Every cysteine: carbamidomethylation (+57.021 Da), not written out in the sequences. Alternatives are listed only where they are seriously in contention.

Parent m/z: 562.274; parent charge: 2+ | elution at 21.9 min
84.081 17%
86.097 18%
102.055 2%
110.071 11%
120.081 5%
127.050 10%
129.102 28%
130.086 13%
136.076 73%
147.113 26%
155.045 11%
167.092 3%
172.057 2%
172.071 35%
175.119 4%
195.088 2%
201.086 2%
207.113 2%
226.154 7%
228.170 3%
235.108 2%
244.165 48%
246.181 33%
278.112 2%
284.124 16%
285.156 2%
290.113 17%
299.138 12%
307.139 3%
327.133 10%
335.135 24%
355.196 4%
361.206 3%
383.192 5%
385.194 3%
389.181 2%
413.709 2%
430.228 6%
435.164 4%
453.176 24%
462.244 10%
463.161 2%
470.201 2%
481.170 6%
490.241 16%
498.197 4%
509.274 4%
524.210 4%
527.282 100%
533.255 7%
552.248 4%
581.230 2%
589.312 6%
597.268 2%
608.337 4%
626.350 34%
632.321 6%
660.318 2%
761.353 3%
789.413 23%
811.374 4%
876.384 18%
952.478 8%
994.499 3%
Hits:
- GNYYVPGEPK, near certain, 99%
Chemical formula: C52H74N12O16
Monoisotopic mass: 1122.5346 Da
Matched intensity: 69%
Precursor neutral mass: 1122.533 Da
Order not fixed by the main ion series: G1-N2, G7-E8
Fragment annotation:
527.282  y5+
136.076  Imm-Y
244.165  y2+
172.071  b2+
626.350  y6+
129.102  y1-H2O+
147.113  y1+
335.135  b3+
789.413  y7+
84.081  Imm-K-NH3
284.124  PGE internal
130.086  y1-NH3+
299.138  YY-CO internal
155.045  b2-NH3+
327.133  YY internal
952.478  y8+
226.154  y2-H2O+
481.170  b4-NH3+
430.228  y4+
383.192  VPGE internal
498.197  b4+
355.196  y3-H2O+
509.274  y5-H2O+
608.337  y6-H2O+
307.139  a3+
278.112  NY internal
597.268  b5+
102.055  Imm-E
470.201  a4+

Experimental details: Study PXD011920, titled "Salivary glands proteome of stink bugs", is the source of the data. Sample conditions: material: salivary glands (mature females); extract: soluble protein, trypsin digest. Proteins were proteolysed with trypsin. Instrument of acquisition: Q Exactive Plus.